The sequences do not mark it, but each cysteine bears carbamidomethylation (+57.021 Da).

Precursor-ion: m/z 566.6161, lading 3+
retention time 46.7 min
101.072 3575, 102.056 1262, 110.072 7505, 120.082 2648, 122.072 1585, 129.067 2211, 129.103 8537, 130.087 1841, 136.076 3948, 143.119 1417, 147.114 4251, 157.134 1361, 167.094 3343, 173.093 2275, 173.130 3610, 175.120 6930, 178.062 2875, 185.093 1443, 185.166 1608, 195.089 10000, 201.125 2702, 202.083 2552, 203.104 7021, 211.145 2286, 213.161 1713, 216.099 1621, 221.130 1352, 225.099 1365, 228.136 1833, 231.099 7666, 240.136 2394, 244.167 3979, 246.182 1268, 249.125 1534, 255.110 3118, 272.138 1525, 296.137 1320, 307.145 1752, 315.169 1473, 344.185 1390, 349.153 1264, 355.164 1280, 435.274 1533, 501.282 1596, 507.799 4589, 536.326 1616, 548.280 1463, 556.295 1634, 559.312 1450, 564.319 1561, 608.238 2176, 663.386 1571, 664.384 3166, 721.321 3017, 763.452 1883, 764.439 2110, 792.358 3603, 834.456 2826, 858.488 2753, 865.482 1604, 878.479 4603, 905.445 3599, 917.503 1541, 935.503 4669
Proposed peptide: GAVSHDEHTTVEFIR
P(correct): 0.99
Modifications: none
Molecular formula: C73H112N22O25
Calculated monoisotopic mass: 1696.8169 Da
Backbone bonds with an ion: 9 of 14
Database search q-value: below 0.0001
Taxon: Candida albicans
Explained peaks:
101.072 3575 <a2>, 102.056 1262 <imm. E>, 110.072 7505 <imm. H>, 120.082 2648 <imm. F>, 122.072 1585 <?>, 129.067 2211 <b2>, 129.103 8537 <?>, 130.087 1841 <?>, 136.076 3948 <?>, 143.119 1417 <?>, 147.114 4251 <?>, 157.134 1361 <?>, 167.094 3343 <?>, 173.093 2275 <?>, 173.130 3610 <?>, 175.120 6930 <y1>, 178.062 2875 <?>, 185.093 1443 <?>, 185.166 1608 <?>, 195.089 10000 <?>, 201.125 2702 <?>, 202.083 2552 <?>, 203.104 7021 <?>, 211.145 2286 <?>, 213.161 1713 <?>, 216.099 1621 <?>, 221.130 1352 <?>, 225.099 1365 <?>, 228.136 1833 <b3>, 231.099 7666 <?>, 240.136 2394 <?>, 244.167 3979 <?>, 246.182 1268 <?>, 249.125 1534 <?>, 255.110 3118 <?>, 272.138 1525 <?>, 296.137 1320 <?>, 307.145 1752 <?>, 315.169 1473 <b4>, 344.185 1390 <?>, 349.153 1264 <?>, 355.164 1280 <?>, 435.274 1533 <y3>, 501.282 1596 <?>, 507.799 4589 <?>, 536.326 1616 <?>, 548.280 1463 <?>, 556.295 1634 <?>, 559.312 1450 <?>, 564.319 1561 <y4>, 608.238 2176 <?>, 663.386 1571 <y5>, 664.384 3166 <?>, 721.321 3017 <?>, 763.452 1883 <?>, 764.439 2110 <y6>, 792.358 3603 <?>, 834.456 2826 <?>, 858.488 2753 <?>, 865.482 1604 <y7>, 878.479 4603 <?>, 905.445 3599 <?>, 917.503 1541 <?>, 935.503 4669 <?>

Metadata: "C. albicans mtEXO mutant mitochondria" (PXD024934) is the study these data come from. Biological source: Candida albicans. Sample conditions: material: isolated mitochondria; extract: FASP trypsin digest. enzyme=trypsin. The mass spectrometer used was LTQ Orbitrap Elite, with HCD as the fragmentation method.